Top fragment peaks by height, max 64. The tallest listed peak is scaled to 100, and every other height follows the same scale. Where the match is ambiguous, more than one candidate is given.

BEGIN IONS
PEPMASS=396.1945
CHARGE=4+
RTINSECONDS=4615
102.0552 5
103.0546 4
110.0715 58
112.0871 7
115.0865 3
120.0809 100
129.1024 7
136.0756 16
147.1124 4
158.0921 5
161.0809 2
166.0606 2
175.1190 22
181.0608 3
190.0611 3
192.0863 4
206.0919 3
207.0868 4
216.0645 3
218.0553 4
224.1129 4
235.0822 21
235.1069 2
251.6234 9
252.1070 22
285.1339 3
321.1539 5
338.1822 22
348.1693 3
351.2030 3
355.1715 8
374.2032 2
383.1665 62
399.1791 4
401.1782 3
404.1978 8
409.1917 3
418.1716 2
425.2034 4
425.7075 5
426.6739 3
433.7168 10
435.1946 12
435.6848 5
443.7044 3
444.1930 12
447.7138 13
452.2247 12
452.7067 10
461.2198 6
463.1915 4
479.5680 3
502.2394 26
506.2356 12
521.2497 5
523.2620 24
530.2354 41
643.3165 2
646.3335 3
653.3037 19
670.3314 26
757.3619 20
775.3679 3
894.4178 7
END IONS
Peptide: EDRFLNHFANYR
Probability correct: 0.99
Other possibilities: nothing close
Modified residues: none
Calculated monoisotopic mass: 1580.7484 Da
Share of listed intensity explained: 77%
Source protein: NADH dehydrogenase [ubiquinone] 1 alpha subcomplex subunit 9, mitochondrial (Ndufa9, Q9DC69)
Order not fixed by the main ion series: E1-R3, F4-L5
Fragment matches:
a(1)	102.0552
imm(H)	110.0715
imm(R-NH3)	112.0871
imm(F)	120.0809
imm(Y)	136.0756
y(1)-NH3	158.0921
y(2)-NH3^2	161.0809
y(1)	175.1190
b(3)-H2O^2	192.0863
int(NH-CO)	224.1129
int(NH)	252.1070
int(HF)	285.1339
y(2)-NH3	321.1539
y(2)	338.1822
b(3)-H2O	383.1665
int(NHF)	399.1791
b(3)	401.1782
y(6)^2	404.1978
y(3)-NH3	435.1946
b(7)-H2O^2	447.7138
y(3)	452.2247
y(7)-NH3^2	452.7067
y(7)^2	461.2198
y(4)-NH3	506.2356
b(8)-H2O^2	521.2497
y(4)	523.2620
b(4)-H2O	530.2354
b(5)-H2O	643.3165
y(5)-NH3	653.3037
y(5)	670.3314
b(6)-H2O	757.3619
b(6)	775.3679
b(7)-H2O	894.4178

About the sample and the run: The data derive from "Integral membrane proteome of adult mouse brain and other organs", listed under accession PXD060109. Species sampled: Mus musculus. Sample conditions: genotype: wild type; material: forebrain; extract: integral membrane fraction (carbonate-extracted); time: adult. Digestion enzyme: trypsin.